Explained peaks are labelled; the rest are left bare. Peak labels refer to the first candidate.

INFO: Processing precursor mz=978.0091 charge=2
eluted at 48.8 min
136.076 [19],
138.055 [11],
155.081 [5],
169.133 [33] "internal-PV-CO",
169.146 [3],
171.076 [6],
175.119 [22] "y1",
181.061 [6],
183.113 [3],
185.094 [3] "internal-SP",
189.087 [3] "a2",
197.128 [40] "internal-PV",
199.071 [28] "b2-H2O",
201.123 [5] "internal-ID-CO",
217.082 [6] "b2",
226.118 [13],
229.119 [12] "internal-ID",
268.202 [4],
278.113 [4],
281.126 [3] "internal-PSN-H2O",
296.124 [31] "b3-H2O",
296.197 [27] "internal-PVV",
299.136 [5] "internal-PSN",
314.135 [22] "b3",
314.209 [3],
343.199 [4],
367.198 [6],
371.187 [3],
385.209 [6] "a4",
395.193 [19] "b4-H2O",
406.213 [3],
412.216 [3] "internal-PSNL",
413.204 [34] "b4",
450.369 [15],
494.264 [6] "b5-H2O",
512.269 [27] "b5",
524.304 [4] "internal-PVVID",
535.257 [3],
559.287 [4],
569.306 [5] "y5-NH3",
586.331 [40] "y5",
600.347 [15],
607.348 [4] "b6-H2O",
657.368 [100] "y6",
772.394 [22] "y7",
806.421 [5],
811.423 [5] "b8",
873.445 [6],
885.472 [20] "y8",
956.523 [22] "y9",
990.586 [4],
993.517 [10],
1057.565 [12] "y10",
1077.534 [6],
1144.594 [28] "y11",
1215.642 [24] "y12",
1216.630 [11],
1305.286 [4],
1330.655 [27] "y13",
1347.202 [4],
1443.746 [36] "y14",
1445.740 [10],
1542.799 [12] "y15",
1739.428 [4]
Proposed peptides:
1) (ac)-SSPVVIDASTAIDAPSNLR, almost certain
Error: +1.5 ppm | Share of listed intensity explained: 78% | Protein: Fibronectin (FN1, P02751) | Location: 1983-2001 | Observed mass: 1954.004 Da | Residues the ladder does not order: S1-S2, P15-L18

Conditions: Derived from Homo sapiens. Conditions of this sample: health: Merkel cell carcinoma; material: extracellular vesicles (exosomes) from cell culture; strain: MCC13. The digestion used trypsin. Fragment ions were generated by HCD.